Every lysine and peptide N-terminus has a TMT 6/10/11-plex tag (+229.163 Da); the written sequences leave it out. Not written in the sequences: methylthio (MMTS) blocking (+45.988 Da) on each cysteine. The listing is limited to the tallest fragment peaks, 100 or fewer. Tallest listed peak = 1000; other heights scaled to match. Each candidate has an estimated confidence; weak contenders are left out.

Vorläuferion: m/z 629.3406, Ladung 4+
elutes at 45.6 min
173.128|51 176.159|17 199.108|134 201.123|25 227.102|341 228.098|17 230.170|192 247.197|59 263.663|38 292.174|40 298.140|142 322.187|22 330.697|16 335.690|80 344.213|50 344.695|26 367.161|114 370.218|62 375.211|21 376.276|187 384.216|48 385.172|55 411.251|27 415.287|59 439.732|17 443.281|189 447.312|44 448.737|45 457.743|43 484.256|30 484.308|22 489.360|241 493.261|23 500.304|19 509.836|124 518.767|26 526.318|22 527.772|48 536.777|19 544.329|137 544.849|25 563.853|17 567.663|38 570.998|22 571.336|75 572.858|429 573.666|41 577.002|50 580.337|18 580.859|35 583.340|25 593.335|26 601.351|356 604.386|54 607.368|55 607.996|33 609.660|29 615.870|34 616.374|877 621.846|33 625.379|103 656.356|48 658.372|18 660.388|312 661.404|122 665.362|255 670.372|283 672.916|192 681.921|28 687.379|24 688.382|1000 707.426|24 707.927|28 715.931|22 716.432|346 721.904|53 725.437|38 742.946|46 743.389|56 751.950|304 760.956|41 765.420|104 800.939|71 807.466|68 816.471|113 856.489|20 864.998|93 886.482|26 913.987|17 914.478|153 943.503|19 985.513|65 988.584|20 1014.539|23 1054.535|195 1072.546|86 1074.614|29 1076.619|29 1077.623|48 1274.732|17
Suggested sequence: GGVTGSPEASISGS[Phospho]KGDLK
Confidence in the match: 0.99
Mods: phosphorylation on S14
Calculated mass: 2513.3347 Da
Precursor mass error: -0.6 ppm
Cleavages seen: 17 of 18
Taxon: Mus musculus
Measured neutral mass: 2513.333 Da
Order taken from the database: P7-E8
Peak labels:
173.128 int VT-CO
199.108 int PE-CO
201.123 int VT
227.102 int PE
230.170 cleaved tag
298.140 int PEA
344.213 b2
376.276 y1
385.172 int SPEA
415.287 a3
443.281 b3
489.360 y2
509.836 y5++
526.318 b4-H2O
544.329 b4
572.858 y7-H3PO4++
583.340 b5-H2O
593.335 y6++
601.351 b5
604.386 y3
609.660 y13+++
616.374 y8-H3PO4++
621.846 y7++
656.356 y8-H2O++
660.388 a6
661.404 y4
665.362 y8++
670.372 b6-H2O
672.916 y9-H3PO4++
688.382 b6
716.432 y10-H3PO4++
721.904 y9++
743.389 y18+++
751.950 y11-H3PO4++
765.420 y10++
800.939 y11++
816.471 y12-H3PO4++
864.998 y13-H3PO4++
886.482 a8
913.987 y13++
914.478 b8
985.513 b9
1054.535 b10-H2O
1072.546 b10

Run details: Sample: Mus musculus. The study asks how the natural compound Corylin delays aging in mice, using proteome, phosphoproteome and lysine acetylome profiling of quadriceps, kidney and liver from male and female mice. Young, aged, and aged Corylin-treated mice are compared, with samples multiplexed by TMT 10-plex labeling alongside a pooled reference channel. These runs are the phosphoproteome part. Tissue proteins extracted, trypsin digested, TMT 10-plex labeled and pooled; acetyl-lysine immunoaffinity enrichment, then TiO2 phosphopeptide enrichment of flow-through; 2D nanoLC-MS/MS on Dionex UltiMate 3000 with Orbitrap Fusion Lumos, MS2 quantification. enzyme=trypsin. Instrument = Orbitrap Fusion Lumos.